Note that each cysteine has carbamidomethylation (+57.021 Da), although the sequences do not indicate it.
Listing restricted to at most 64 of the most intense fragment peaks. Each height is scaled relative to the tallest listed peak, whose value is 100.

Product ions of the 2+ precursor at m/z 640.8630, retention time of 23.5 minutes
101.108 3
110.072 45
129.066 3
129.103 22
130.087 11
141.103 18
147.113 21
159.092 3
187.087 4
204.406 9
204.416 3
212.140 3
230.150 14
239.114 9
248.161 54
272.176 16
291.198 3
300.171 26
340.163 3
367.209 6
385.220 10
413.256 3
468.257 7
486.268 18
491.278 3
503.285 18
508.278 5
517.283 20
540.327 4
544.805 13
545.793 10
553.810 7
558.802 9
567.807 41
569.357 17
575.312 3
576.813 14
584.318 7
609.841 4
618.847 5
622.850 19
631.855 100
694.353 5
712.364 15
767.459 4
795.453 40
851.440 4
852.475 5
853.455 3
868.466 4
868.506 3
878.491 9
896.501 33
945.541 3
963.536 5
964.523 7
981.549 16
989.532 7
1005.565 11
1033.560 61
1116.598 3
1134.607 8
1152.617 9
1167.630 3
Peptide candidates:
  LWLRPETHTK 99%
Formula: C59H93N17O15
Monoisotopic mass: 1279.7037 Da
Cleavages seen: 8 of 9
Protein match: Zinc finger protein 24 (ZNF24, P17028)
Position in protein: 79-88
Organism: Homo sapiens
Observed mass: 1279.711 Da
Stretches of unproven order: P5-E6
Fragment annotation: precursor-H2O++ 631.855 | b8 1033.560 | y2 248.161 | Imm-H 110.072 | b9++ 567.807 | b6 795.453 | b7 896.501 | b2 300.171 | y1-H2O 129.103 | y1 147.113 | b8++ 517.283 | y4 486.268 | b4 569.357 | y8 981.549 | a2 272.176 | y6 712.364 | y2-H2O 230.150 | a8 1005.565 | y1-NH3 130.087 | y3 385.220 | int. TH 239.114 | b9-H2O++ 558.802 | b7-H2O 878.491 | b9 1134.607 | y8-NH3 964.523 | y9++ 584.318 | y4-H2O 468.257 | y3-H2O 367.209 | b8-H2O++ 508.278 | y6-H2O 694.353 | y8-H2O 963.536 | a6 767.459 | y7-NH3 851.440 | y7 868.466 | y8++ 491.278 | b9-H2O 1116.598 | y9 1167.630 | y9-H2O++ 575.312 | Imm-K 101.108 | b3 413.256 | int. THT 340.163 | Imm-W 159.092 | a7 868.506

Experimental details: Species of origin: Homo sapiens. Experimental condition: strain: U2OS; material: cells; method: Q Exactive HF. Cleaved with trypsin. For these spectra the fragmentation method was HCD.